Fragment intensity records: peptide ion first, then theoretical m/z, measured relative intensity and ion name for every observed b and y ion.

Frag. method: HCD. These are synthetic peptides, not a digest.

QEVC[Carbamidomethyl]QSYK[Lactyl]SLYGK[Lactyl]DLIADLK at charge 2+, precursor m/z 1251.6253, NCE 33
(147.1128,36) <y1>
(258.1085,69) <b2>
(260.1969,87) <y2>
(357.1768,80) <b3>
(375.2238,51) <y3>
(446.2609,98) <y4>
(559.3450,51) <y5>
(672.4291,41) <y6>
(787.4560,51) <y7>
(987.5721,18) <y8>
(1044.5935,100) <y9>
(1207.6569,72) <y10>
(1320.7410,30) <y11>
(1407.7729,88) <y12>
(1607.8890,38) <y13>
(1857.9844,29) <y15>

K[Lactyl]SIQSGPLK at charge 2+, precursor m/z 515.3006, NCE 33
(147.1128,23) <y1>
(260.1969,3) <y2>
(288.1554,30) <b2>
(337.1794,1) <b6++>
(357.2496,17) <y3>
(371.7265,1) <y7++>
(401.2395,16) <b3>
(414.2711,24) <y4>
(501.3031,50) <y5>
(529.2980,4) <b4>
(616.3301,1) <b5>
(629.3617,36) <y6>
(673.3515,4) <b6>
(742.4457,70) <y7>
(770.4043,1) <b7>
(829.4778,100) <y8>
(883.4883,1) <b8>

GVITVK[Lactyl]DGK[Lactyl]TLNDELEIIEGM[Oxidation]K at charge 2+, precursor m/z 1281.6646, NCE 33
(147.1128,24) <y1>
(157.0972,24) <b2>
(270.1812,53) <b3>
(294.1482,21) <y2>
(351.1697,70) <y3>
(371.2289,93) <b4>
(470.2973,30) <b5>
(480.2122,94) <y4>
(593.2963,100) <y5>
(670.4134,22) <b6>
(706.3804,68) <y6>
(835.4230,39) <y7>
(948.5070,22) <y8>
(1042.5779,16) <b9>
(1077.5497,33) <y9>
(1306.6195,52) <y11>
(1419.7036,36) <y12>
(1520.7512,35) <y13>
(1720.8673,12) <y14>
(1777.8888,19) <y15>
(1892.9158,22) <y16>